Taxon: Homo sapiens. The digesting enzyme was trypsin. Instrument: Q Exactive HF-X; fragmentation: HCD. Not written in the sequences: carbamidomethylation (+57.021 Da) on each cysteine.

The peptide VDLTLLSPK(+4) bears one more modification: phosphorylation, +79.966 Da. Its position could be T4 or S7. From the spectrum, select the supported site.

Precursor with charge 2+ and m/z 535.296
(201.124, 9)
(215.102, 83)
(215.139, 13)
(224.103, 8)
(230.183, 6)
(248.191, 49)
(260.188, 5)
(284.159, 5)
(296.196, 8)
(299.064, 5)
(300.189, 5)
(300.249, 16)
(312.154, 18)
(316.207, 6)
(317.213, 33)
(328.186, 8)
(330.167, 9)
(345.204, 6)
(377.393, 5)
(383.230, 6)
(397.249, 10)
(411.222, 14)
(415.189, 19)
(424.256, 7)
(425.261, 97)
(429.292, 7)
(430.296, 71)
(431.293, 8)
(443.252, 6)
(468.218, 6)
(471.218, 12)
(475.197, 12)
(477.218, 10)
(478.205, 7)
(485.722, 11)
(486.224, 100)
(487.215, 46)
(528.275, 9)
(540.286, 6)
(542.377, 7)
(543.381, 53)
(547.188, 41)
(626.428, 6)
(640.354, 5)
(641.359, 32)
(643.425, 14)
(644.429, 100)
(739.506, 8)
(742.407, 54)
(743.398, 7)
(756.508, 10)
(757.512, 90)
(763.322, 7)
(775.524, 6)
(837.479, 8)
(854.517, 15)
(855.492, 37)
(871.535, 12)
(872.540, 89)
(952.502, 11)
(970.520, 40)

Modification at S7 explains y3 at 415.189, y4 at 528.275 and y5 at 641.359; modification at T4 does not. The modification lies on S7, hence VDLTLLS(ph)PK(+4).

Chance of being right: 99%
Peak labels: 644.43: y6-H3PO4 | 757.51: y7-H3PO4 | 872.54: y8-H3PO4 | 215.10: b2 | 430.30: y4-H3PO4 | 742.41: y6 | 543.38: y5-H3PO4 | 248.19: y2 | 970.52: y8 | 855.49: y7 | 317.21: y3-H3PO4 | 641.36: y5 | 415.19: y3 | 312.15: internal DLT-H2O | 411.22: b4-H2O | 215.14: internal LT | 952.50: y8-H2O | 330.17: internal DLT | 528.28: y4 | 328.19: b3 | 837.48: y7-H2O | 443.25: internal DLTL | 230.18: y2-H2O | 300.19: a3